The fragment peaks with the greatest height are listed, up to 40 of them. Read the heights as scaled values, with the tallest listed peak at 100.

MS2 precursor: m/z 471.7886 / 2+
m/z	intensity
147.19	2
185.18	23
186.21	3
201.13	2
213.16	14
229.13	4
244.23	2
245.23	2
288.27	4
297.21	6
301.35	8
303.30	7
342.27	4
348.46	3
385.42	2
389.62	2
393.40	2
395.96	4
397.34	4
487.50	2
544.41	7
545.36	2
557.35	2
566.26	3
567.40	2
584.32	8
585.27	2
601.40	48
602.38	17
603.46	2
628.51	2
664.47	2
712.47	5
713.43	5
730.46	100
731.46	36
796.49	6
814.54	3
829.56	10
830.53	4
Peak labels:
mz,ion
147.19,y1
303.30,y2
544.41,y4
601.40,y5
301.35,y5++
730.46,y6
829.56,y7
213.16,b2
342.27,b3
796.49,b7
584.32,y5-NH3
712.47,y6-H2O
713.43,y6-NH3
185.18,a2
545.36,y4 iso1
585.27,y5-NH3 iso1
602.38,y5 iso1
731.46,y6 iso1
830.53,y7 iso1
Best match: IVEGQIRK (0.99)
Monoisotopic mass: 941.5658 Da | Precursor mass error: -3.4 ppm | Share of listed intensity explained: 84% | Backbone bonds with an ion: 6 of 7 | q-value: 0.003 | Source protein: Elongation factor Ts (tsf, P61331) | Protein positions: 234-241 | Organism: Bdellovibrio bacteriovorus | Observed mass: 941.563 Da | Order taken from the database: Q5-I6

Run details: Conditions of this sample: organism: Bdellovibrio bacteriovorus; material: cells; extract: sucrose gradient top fraction (soluble cytosolic proteins); method: LTQ Orbitrap Velos, CID, 120 min stepped gradient. Protease for the digest: trypsin. Fragmented using CID. Fragment m/z values are accurate only to about 0.5.